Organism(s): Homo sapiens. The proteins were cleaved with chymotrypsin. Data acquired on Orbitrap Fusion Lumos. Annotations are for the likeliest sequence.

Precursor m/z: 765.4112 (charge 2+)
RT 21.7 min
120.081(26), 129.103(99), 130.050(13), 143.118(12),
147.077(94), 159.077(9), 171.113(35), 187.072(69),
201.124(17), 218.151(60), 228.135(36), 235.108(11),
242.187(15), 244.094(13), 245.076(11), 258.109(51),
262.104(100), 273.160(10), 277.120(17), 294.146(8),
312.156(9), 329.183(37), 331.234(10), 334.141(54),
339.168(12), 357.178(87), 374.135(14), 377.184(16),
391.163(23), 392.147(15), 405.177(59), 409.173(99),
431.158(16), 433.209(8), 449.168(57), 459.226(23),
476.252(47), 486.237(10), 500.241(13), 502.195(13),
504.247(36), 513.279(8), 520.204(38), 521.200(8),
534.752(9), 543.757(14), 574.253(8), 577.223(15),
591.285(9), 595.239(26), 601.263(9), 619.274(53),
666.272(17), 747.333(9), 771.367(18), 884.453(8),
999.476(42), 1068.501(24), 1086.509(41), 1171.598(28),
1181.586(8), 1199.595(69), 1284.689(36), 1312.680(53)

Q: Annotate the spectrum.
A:
ion	m/z
y2 +KA	218.151
y3 +I	331.234
b5	513.279
b7 +EE	771.367
b8 +L	884.453
b9 +D	999.476
b9²⁺	500.241
b10 +S	1086.509
b10²⁺	543.757
b11 +L	1199.595
b12 +I	1312.680
y2-NH3	201.124
y11-H2O	1171.598
b7-H2O²⁺	377.184
b10-H2O	1068.501
b10-H2O²⁺	534.752
b11-H2O	1181.586
a12	1284.689

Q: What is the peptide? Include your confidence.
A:
  AIRGDEELDSLIKA (99%)

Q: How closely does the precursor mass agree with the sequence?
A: Error in ppm: -1.2 (calculated m/z 765.4121).

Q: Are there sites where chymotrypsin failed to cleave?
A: 2, after L8 and L11.

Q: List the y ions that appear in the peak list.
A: y2 and y3.